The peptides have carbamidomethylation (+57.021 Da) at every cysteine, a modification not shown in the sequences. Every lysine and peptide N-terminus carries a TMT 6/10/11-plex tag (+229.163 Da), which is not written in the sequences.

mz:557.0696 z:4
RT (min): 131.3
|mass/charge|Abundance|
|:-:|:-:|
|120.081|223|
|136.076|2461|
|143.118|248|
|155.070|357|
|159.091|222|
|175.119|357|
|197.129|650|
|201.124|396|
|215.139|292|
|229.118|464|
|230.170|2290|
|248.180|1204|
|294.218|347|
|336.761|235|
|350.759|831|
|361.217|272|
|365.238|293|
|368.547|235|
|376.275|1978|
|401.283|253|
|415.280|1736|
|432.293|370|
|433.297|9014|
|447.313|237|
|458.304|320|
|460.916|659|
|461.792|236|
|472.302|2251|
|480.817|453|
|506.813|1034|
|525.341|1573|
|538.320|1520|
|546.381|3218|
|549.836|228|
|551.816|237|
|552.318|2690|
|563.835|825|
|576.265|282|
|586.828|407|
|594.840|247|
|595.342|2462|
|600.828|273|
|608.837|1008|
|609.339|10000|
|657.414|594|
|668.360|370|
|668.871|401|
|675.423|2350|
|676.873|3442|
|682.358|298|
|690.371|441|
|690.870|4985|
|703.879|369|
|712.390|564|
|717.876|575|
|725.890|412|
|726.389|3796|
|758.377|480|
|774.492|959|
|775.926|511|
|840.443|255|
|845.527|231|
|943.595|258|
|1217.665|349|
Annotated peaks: b6(2+) (609.34), y2 (433.30), b7(2+) (690.87), b8(2+) (726.39), y3 (546.38), b5(2+) (552.32), immonium Y (136.08), y4 (675.42), cleaved tag (230.17), b4(2+) (472.30), y1 (376.28), b3(2+) (415.28), y5 (774.49), b2(2+) (350.76), y4-H2O (657.41), b8-NH3(2+) (717.88), b9(2+) (775.93), int. VE (229.12), int. VE-CO (201.12), b6 (1217.67), b1(2+) (294.22), b7-NH3(2+) (682.36), b6-NH3(2+) (600.83), b4 (943.60), b10(2+) (840.44), y6 (845.53)
Hits:
1) KLENCNYAVELGK: medium
2) KIENCNYAVELGK: very low
These differ only by I and L, which have the same mass.

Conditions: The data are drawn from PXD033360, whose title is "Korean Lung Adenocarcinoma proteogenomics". This one is from Homo sapiens. Sample conditions: material: lung tissue; clinical group: never-smoker lung adenocarcinoma without EGFR or ALK alteration; extract: tryptic peptides, high-pH reversed-phase fraction, global proteome; fraction: 7. The proteins were cleaved with trypsin. Fragment spectra were generated by HCD and measured on Q Exactive.